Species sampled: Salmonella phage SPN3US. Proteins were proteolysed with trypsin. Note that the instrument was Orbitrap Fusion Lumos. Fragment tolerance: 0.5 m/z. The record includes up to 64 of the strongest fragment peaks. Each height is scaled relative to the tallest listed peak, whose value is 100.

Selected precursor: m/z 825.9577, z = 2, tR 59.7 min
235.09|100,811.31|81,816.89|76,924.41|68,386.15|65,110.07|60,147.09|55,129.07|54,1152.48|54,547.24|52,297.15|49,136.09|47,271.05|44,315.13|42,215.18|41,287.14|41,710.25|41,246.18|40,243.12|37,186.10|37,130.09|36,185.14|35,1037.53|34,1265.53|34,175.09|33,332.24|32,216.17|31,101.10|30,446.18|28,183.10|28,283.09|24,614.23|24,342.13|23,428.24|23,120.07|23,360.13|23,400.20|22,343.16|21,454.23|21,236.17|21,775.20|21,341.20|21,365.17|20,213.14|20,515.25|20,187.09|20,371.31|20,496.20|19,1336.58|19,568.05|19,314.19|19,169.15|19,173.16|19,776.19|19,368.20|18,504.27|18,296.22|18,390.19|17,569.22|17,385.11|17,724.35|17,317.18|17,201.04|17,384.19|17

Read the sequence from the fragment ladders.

With m/z 825.9577 and charge 2+, the precursor has a neutral mass of 1649.901 Da.

From the C-terminus, the y series, with water plus one proton (19.018) as its origin:
y1 147.09: +128.07 = K/Q
y2 332.24: +185.15 = K(+57.02)
y3 446.18: +113.94 = N
y4 547.24: +101.06 = T
y5 710.25: +163.01 = Y
y6 811.31: +101.06 = T
y7 924.41: +113.10 = L/I
y8 1037.53: +113.12 = L/I
y9 1152.48: +114.95 = D
y10 1265.53: +113.05 = L/I
y11 1336.58: +71.05 = A
From the last y ion up to MH+: 314.33 = tentatively K/Q + W, order unknown

In the b series, reading runs from the N-terminus and begins at a proton (1.007):
b ion 315.13: +314.12 = tentatively K/Q + W, order unknown
b ion 386.15: +71.02 = A
b ion 614.23: +228.08 = tentatively D + L/I, or E + V, or M + P, or N + N, order unknown

What the steps support is (314.12 Da)ALDLLTYTNK(+57.02)(K/Q); they leave the rest open. L = Leu or Ile.

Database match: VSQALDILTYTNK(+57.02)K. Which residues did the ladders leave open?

The gap of 314.12 is VSQ, calculated 314.159.
The whole peptide comes to 1649.899 Da, against 1649.901 measured.

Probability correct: 0.90
Ion assignments: 147.09 [y(1)]; 332.24 [y(2)]; 446.18 [y(3)]; 547.24 [y(4)]; 710.25 [y(5)]; 811.31 [y(6)]; 924.41 [y(7)]; 1037.53 [y(8)]; 1152.48 [y(9)]; 1265.53 [y(10)]; 1336.58 [y(11)]; 315.13 [b(3)]; 386.15 [b(4)]; 614.23 [b(6)]; 129.07 [y(1)-H2O]; 314.19 [y(2)-H2O]; 428.24 [y(3)-H2O]; 169.15 [b(2)-H2O]; 297.15 [b(3)-H2O]; 368.20 [b(4)-H2O]; 287.14 [a(3)]; 816.89 [precursor-H2O²⁺]; 136.09 [immonium Y]